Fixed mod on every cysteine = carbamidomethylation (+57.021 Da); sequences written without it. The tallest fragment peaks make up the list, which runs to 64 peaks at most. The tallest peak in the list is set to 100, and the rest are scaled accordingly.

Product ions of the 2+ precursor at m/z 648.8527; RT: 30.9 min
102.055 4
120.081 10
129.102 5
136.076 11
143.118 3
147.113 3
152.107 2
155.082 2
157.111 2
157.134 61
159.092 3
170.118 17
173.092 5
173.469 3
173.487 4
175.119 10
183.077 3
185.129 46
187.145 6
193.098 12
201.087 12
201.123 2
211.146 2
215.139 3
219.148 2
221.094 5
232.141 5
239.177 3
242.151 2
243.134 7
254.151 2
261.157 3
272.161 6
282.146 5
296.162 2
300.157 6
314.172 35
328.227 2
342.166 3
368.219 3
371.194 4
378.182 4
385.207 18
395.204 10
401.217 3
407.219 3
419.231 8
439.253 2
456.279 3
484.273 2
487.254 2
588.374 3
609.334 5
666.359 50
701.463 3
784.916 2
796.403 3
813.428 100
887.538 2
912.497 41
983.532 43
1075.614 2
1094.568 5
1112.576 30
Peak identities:
imm E	102.06
imm F	120.08
imm Y	136.08
y1-18	157.11
a2	157.13
int(EA-28)	173.09
y1	175.12
int(EA-18)	183.08
b2	185.13
int(YG-28)	193.10
int(EA)	201.09
int(LE-28)	215.14
int(YG)	221.09
y2	232.14
int(LE)	243.13
int(GK[hydroxyisobutyryl])	272.16
int(EAV-18)	282.15
b3-18	296.16
int(EAV)	300.16
b3	314.17
y3-17	378.18
b4	385.21
y3	395.20
y6^2	407.22
int(FGK[hydroxyisobutyryl])	419.23
b5	484.27
y4	609.33
y5	666.36
y6-17	796.40
y6	813.43
y7	912.50
y8	983.53
y9-18	1094.57
y9	1112.58
Proposed sequence: ALEAVFGK[hydroxyisobutyryl]YGR - 0.90
Monoisotopic mass: 1295.6874 Da
Error: +2.7 ppm
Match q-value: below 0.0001

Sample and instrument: Taxonomy: Mus musculus. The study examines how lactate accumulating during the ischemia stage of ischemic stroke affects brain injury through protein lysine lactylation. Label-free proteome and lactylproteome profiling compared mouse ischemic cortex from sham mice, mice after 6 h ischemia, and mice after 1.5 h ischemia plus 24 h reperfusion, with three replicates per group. Digestion was done with trypsin. Acquired on Q Exactive Plus with HCD.